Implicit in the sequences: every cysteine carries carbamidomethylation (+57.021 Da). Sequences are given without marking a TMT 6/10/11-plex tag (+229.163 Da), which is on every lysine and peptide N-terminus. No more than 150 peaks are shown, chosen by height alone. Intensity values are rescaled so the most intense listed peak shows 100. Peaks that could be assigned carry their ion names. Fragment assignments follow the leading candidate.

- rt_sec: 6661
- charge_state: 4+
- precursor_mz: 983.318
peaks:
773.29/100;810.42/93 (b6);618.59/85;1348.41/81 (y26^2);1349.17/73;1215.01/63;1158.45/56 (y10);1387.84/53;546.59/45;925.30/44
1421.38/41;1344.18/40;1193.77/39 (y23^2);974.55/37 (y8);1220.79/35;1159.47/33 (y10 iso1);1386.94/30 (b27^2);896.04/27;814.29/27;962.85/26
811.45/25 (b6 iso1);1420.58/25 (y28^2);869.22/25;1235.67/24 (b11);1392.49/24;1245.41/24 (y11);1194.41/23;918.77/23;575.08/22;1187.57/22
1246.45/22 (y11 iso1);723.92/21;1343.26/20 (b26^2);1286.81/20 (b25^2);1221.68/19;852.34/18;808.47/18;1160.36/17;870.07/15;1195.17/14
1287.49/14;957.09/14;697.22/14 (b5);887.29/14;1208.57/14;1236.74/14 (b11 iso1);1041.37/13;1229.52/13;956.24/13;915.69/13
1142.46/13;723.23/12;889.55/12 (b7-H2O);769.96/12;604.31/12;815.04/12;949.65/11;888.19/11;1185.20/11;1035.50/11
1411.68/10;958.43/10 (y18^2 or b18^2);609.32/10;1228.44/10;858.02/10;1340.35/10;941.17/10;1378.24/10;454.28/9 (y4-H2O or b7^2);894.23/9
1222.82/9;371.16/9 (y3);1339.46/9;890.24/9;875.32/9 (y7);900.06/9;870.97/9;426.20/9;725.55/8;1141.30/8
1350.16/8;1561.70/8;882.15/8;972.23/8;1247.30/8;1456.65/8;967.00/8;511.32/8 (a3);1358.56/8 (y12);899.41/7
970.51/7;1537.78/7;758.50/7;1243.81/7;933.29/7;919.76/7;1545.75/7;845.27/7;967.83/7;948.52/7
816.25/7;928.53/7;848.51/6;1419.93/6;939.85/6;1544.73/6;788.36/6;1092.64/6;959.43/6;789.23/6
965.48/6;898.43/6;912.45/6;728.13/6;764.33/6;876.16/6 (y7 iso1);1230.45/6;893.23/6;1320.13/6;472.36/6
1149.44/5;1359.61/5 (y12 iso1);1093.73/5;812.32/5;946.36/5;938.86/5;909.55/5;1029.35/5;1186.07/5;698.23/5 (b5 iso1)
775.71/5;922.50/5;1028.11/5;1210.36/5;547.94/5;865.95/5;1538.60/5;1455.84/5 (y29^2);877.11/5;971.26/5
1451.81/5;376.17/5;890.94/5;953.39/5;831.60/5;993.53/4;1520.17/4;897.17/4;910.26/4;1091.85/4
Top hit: VLPSAIPIAGSPLVPATTTAVSSVLLSPSVFQQTVPR
Match confidence: strong
Elemental formula: C177[13C]4H302N43[15N]O52; Theoretical neutral mass: 3929.2444 Da; Intensity explained: 28%; Cleavages seen: 12 of 36; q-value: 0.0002; Organism: Mus musculus; Order not shown by the fragments: V1-A5, P7-I8, G10-S11, P12-V14, P15-L25, P28-S29, F31-T34, V35-R37

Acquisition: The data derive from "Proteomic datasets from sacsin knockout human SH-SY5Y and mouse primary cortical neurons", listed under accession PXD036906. The specimen is from Mus musculus. Proteins were digested with trypsin. Fragmentation method: CID. Fragment masses are of low resolution, good to about 0.5 m/z.